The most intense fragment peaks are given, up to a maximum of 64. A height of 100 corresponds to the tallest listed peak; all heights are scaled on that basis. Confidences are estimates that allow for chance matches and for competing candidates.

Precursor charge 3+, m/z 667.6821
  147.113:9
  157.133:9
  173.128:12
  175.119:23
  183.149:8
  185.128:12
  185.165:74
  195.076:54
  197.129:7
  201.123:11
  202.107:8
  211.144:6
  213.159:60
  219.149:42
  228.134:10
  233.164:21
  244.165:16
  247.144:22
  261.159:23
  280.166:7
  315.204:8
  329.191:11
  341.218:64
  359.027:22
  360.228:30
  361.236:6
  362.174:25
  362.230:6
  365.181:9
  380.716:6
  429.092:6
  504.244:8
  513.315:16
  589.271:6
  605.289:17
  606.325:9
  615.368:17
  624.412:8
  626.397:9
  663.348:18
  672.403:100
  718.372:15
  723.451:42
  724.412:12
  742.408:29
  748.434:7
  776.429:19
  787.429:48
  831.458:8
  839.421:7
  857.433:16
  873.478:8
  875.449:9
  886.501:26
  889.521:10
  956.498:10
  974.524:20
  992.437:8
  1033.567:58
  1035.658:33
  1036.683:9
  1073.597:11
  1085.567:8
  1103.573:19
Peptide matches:
1) IAAVESC(cam)FGASGQPLALPGR, good
Modifications: carbamidomethylation on C7
Elemental formula: C87H141N25O27S
Mass error: +4.8 ppm
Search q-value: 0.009
Protein match: Pleckstrin homology domain-containing family F member 1 (Plekhf1, Q3TB82)
Precursor neutral mass: 2000.024 Da
Residues the ladder does not order: I1-A2, A3-Q13, A16-L17, P18-G19
Ions assigned: 175.119 = y_1, 329.191 = y_3, 513.315 = y_5, 626.397 = y_6, 723.451 = y_7, 362.230 = y_7^2+, 185.128 = b_2, 157.133 = a_2

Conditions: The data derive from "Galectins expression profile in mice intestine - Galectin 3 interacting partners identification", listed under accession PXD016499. This one is from Mus musculus. The sample: strain: C57BL/6; material: jejunum enterocytes. Cleaved with trypsin. MS/MS fragmentation: HCD.